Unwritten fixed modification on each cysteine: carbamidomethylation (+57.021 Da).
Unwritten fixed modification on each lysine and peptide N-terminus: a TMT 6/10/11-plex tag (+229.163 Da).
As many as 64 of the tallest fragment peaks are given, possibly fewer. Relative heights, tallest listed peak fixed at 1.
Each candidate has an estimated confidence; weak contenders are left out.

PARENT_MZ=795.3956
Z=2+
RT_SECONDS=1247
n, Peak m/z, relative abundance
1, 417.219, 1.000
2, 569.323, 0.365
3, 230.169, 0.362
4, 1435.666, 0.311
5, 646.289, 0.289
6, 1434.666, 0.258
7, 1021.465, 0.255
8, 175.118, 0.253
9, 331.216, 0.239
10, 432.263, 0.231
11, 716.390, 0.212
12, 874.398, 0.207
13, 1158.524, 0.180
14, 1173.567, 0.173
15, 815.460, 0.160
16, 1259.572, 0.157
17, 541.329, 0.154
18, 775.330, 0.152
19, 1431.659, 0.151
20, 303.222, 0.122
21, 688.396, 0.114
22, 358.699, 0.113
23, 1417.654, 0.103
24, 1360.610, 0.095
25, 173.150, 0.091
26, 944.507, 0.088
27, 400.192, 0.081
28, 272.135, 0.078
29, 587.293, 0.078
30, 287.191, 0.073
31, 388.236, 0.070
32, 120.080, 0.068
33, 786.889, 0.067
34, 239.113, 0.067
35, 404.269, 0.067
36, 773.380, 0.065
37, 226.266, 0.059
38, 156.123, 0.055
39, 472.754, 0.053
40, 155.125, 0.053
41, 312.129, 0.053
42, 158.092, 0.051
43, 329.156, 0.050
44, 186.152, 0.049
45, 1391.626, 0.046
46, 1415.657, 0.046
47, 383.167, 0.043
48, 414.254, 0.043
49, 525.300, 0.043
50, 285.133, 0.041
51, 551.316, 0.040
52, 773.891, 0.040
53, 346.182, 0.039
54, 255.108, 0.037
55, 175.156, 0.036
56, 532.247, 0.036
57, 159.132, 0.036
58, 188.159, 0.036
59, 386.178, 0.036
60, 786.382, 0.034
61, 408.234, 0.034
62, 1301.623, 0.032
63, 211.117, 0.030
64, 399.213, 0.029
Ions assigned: 175.118: y1 +R, 346.182: y3 +GN, 417.219: y4 +A, 532.247: y5 +D, 646.289: y7 +GG, 775.330: y8 +E, 874.398: y9 +V, 1021.465: y10 +F, 1158.524: y11 +H, 1259.572: y12 +T, 331.216: b1 +T, 432.263: b2 +T, 569.323: b3 +H, 716.390: b4 +F, 815.460: b5 +V, 944.507: b6 +E, 472.754: b6++, 1173.567: b9 +GGD, 587.293: b9++, 1301.623: b11 +AG, 1415.657: b12 +N, 158.092: y1-NH3, 272.135: y2-NH3, 329.156: y3-NH3, 400.192: y4-NH3, 414.254: b2-H2O, 551.316: b3-H2O, 303.222: a1, 404.269: a2, 541.329: a3, 688.396: a4, 786.382: prec-H2O++, 211.117: int. TH-CO, 239.113: int. TH, 285.133: int. HF, 386.178: int. THF, 120.080: immonium F, 230.169: whole tag
Call: TTHFVEGGDAGNR (firm)
Modified residues: only the fixed ones; Molecular formula: C64[13C]4H105N20[15N]O23; Monoisotopic mass: 1588.7797 Da; Mass error: -1.9 ppm; Matched intensity: 74%; Bonds covered: 11 of 12; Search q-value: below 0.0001; Protein match: Large ribosomal subunit protein uL30 (RPL7, P18124); Location: 224-236; Species: Homo sapiens; Order not shown by the fragments: none

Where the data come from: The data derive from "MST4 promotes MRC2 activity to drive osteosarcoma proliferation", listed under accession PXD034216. The sample was obtained from Homo sapiens. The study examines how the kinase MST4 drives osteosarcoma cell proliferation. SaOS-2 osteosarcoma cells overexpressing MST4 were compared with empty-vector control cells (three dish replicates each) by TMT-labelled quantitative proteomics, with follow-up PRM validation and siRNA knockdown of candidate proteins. Experimental condition: strain: SaOS-2; material: osteosarcoma cells; tmt mix: MST4 overexpression and empty vector control, three replicates each. Protease for the digest: trypsin. Instrument: Orbitrap Fusion, HCD.